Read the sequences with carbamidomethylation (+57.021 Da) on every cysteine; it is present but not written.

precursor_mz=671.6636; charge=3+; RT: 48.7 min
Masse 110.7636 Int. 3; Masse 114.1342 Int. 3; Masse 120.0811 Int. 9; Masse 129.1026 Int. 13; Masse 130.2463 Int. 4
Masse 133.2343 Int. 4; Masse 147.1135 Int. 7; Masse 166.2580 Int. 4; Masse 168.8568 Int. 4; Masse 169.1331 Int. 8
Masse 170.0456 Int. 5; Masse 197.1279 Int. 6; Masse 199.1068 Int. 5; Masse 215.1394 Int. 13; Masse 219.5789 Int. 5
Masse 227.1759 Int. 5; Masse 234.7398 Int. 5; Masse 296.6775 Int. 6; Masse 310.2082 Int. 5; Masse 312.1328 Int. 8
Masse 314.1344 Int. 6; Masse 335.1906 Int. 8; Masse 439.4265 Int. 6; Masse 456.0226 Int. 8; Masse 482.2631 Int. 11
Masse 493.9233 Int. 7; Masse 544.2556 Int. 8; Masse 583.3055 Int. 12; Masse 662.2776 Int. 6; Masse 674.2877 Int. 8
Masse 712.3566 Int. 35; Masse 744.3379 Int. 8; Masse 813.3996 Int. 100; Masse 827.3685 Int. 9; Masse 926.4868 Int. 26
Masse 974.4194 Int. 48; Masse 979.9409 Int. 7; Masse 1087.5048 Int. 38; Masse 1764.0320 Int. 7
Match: RNSEGEATELITETFTSK
Estimated probability: 0.99
Modified residues: none
Elemental formula: C84H137N23O34
Intensity explained: 74%
Bonds covered: 10 of 17
Source protein: General transcription and DNA repair factor IIH helicase/translocase subunit XPB (ERCC3, P19447)
Protein positions: 200-217
Observed mass: 2011.969 Da
Annotation:
120.08 → imm F
129.10 → y1-H2O
147.11 → y1
197.13 → IT-H2O internal
215.14 → IT internal
227.18 → LI internal
335.19 → y3
482.26 → y4
544.26 → b5
583.31 → y5
712.36 → y6
744.34 → b7
813.40 → y7
827.37 → b8-H2O
926.49 → y8
974.42 → b9
1087.50 → b10

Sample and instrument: The sample originates from Homo sapiens. Method used for fragmentation: HCD.